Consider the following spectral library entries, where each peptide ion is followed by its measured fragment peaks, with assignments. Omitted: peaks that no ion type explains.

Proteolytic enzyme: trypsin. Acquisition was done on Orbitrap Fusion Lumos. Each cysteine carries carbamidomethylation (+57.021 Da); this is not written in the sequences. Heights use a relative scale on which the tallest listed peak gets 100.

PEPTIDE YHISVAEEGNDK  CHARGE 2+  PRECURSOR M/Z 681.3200
110.071 = 12 [imm. H];
129.102 = 5 [y_1-H2O];
130.085 = 2 [y_1-NH3];
136.075 = 3 [imm. Y];
147.113 = 4 [y_1];
201.088 = 1 [internal-AE];
223.155 = 8 [internal-HI-CO];
251.149 = 6 [internal-HI];
262.139 = 5 [y_2];
273.134 = 19 [a_2];
301.129 = 100 [b_2];
330.127 = 2 [internal-AEE];
359.155 = 1 [y_3-NH3];
376.182 = 4 [y_3];
387.189 = 2 [internal-SVAE];
396.200 = 1 [b_3-H2O];
414.212 = 28 [b_3];
433.203 = 17 [y_4];
483.235 = 2 [b_4-H2O];
501.246 = 3 [b_4];
544.232 = 4 [y_5-H2O];
562.246 = 13 [y_5];
582.300 = 4 [b_5-H2O];
673.283 = 2 [y_6-H2O];
691.287 = 8 [y_6];
745.294 = 1 [y_7-NH3];
762.322 = 19 [y_7];
800.394 = 1 [b_7];
861.393 = 10 [y_8];
930.413 = 2 [y_9-H2O];
931.402 = 3 [y_9-NH3];
948.424 = 55 [y_9];
1043.497 = 2 [y_10-H2O];
1044.477 = 3 [y_10-NH3];
1061.507 = 50 [y_10];
1180.559 = 3 [y_11-H2O];
1198.572 = 18 [y_11];
1361.630 = 15 [precursor]
Estimated confidence: 99%